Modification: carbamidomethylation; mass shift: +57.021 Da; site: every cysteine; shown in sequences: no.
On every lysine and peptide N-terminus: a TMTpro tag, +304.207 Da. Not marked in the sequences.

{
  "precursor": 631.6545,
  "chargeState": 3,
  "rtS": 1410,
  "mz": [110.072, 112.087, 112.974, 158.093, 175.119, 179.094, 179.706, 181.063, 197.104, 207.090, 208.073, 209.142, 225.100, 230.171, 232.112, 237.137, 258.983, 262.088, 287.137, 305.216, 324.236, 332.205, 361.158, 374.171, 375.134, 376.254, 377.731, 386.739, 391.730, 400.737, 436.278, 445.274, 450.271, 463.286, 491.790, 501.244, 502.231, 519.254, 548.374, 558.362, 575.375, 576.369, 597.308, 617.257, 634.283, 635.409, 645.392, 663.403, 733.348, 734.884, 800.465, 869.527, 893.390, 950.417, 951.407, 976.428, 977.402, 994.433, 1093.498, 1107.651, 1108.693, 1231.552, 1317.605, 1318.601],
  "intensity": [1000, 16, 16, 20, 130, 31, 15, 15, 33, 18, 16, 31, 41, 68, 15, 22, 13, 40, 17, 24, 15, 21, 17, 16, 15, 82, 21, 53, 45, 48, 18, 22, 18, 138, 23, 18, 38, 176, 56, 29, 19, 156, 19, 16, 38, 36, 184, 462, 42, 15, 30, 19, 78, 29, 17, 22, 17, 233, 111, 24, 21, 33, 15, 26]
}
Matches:
#1 ASISHVTCVDQSER | 99%
Modified residues: only the fixed ones; Formula: C71[13C]7H130N22[15N]2O28S; Calculated mass: 1891.9383 Da; Neutral mass: 1891.942 Da; Residues whose order the peaks leave open: Q11-E13
Annotation: 110.072: imm. H; 112.087: imm. R-NH3; 158.093: y1-NH3; 175.119: y1; 197.104: internal-SH-CO; 207.090: internal-SH-H2O; 209.142: internal-HV-CO; 225.100: internal-SH; 237.137: internal-HV; 262.088: internal-TC; 287.137: y2-NH3; 305.216: whole tag; 361.158: internal-VTC; 374.171: y3-NH3; 375.134: internal-CVD; 376.254: b1; 391.730: b5-H2O++; 400.737: b5++; 445.274: b2-H2O; 450.271: b6++; 463.286: b2; 491.790: b7-H2O++; 501.244: y4-H2O; 502.231: y4-NH3; 519.254: y4; 548.374: a3; 558.362: b3-H2O; 576.369: b3; 617.257: y5-NH3; 634.283: y5; 635.409: a4; 645.392: b4-H2O; 663.403: b4; 733.348: y6; 800.465: b5; 893.390: y7; 976.428: y8-H2O; 977.402: y8-NH3; 994.433: y8; 1093.498: y9; 1317.605: y11

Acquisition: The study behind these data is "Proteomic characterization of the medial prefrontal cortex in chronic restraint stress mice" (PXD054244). Taxon: Mus musculus. The protease used was trypsin. The mass spectrometer used for acquisition was Orbitrap Fusion Lumos.